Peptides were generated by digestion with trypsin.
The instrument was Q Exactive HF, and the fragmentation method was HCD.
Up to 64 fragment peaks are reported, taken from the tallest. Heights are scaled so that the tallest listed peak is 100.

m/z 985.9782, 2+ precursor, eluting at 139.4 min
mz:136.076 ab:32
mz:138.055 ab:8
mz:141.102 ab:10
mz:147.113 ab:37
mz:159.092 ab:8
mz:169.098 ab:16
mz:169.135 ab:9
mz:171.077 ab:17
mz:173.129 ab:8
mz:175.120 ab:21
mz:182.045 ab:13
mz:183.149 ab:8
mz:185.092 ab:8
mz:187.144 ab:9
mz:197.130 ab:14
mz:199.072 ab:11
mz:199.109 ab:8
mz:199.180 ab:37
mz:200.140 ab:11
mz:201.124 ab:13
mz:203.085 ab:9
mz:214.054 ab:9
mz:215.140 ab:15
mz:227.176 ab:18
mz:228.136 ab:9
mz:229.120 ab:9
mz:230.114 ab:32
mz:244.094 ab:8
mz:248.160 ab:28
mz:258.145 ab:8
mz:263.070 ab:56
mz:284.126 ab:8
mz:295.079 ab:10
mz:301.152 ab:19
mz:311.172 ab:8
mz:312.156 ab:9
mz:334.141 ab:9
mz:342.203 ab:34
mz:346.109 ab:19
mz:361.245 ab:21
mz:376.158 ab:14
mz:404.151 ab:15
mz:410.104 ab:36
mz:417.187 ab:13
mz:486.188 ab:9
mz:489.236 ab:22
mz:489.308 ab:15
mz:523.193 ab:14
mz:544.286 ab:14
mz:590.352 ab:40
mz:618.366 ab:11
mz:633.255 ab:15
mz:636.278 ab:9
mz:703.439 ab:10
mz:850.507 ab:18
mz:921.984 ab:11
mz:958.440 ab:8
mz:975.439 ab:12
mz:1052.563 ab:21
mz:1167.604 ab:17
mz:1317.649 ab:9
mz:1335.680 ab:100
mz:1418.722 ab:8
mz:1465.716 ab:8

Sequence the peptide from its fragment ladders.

Since the precursor at m/z 985.9782 has charge 2+, its neutral mass is 1969.942 Da.

For the y series, read from the C-terminus and start from water plus a proton (19.018):
y1 147.113: +128.095 = K
y2 248.160: +101.047 = T
y3 361.245: +113.085 = L/I
y4 489.308: +128.063 = Q
y5 590.352: +101.044 = T
y6 703.439: +113.087 = L/I
y7 850.507: +147.068 = F
y9 1052.563: +202.056 = a mass that would fit D + S
y10 1167.604: +115.041 = D
y12 1335.680: +168.076 = a mass that would fit A + P
Intact peptide (MH+) less the final y ion: 635.27 = an open gap

b ions in order from the N-terminus, measured from a proton (1.007):
b2 227.176: +226.169 = possibly L/I + L/I
b3 342.203: +115.027 = D
b4 489.236: +147.033 = M(+15.99)
b5 636.278: +147.042 = M(+15.99)

The steps fix (226.169 Da)DM(+15.99)M(+15.99)(168.076 Da)D(202.056 Da)FLTQLTK, where a mass stands for residues that they leave open. L stands for leucine or isoleucine, which have the same mass.

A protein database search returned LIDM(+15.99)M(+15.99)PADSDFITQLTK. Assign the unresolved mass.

226.169 = LI (calculated 226.168)
168.076 = PA (calculated 168.090)
202.056 = SD (calculated 202.059)
Total: 1969.938 Da calculated, 1969.942 Da from the precursor.

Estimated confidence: very high, 99%
Assigned peaks: internal PA-CO 141.102, y1 147.113, internal PA 169.098, internal IT-CO 187.144, internal IT-H2O 197.130, a2 199.180, internal ID-CO 201.124, internal IT 215.140, b2 227.176, internal ID 229.120, internal TQ 230.114, y2 248.160, internal DM(+15.99) 263.070, internal PAD 284.126, internal M(+15.99)M(+15.99) 295.079, b3 342.203, y3 361.245, internal IDM(+15.99) 376.158, internal DM(+15.99)M(+15.99) 410.104, b4 489.236, y4 489.308, internal IDM(+15.99)M(+15.99) 523.193, y5 590.352, internal PADSDF 633.255, b5 636.278, y6 703.439, y7 850.507, y9 1052.563, y10 1167.604, y12 1335.680, y13-CH4SO 1418.722